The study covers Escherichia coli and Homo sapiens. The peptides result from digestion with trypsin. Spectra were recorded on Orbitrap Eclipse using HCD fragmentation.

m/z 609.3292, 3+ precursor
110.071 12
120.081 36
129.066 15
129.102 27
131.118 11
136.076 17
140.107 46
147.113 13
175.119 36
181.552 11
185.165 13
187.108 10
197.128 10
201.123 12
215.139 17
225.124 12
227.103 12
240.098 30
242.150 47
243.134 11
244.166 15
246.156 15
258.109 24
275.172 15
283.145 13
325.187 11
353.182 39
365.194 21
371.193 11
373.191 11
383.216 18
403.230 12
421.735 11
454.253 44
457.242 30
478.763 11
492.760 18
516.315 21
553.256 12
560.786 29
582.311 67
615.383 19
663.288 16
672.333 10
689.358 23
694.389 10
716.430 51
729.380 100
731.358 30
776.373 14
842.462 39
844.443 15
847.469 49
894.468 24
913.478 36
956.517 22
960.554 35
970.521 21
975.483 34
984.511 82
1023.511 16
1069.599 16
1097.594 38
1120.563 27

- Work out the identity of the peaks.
  m/z 175.119: y1
m/z 246.156: y2
m/z 383.216: y3
m/z 454.253: y4
m/z 582.311: y5
m/z 729.380: y6
m/z 365.194: y6++
m/z 842.462: y7
m/z 421.735: y7++
m/z 970.521: y9
m/z 672.333: b6
m/z 913.478: b8
m/z 457.242: b8++
m/z 984.511: b9
m/z 492.760: b9++
m/z 1097.594: b10
m/z 283.145: y5-NH3++
m/z 244.166: a3
m/z 956.517: a9
m/z 1069.599: a10
m/z 129.066: internal GA
m/z 201.123: internal SL
m/z 242.150: internal K(+56.03)G
m/z 353.182: internal EK(+56.03)G-H2O
m/z 371.193: internal EK(+56.03)G
m/z 110.071: Imm-H
m/z 120.081: Imm-F

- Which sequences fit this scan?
  ASLRDEK(+56.03)GALFQAHAR (confidence 90%)

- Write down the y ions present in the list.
  y1, y2, y3, y4, y5, y6, y7 and y9.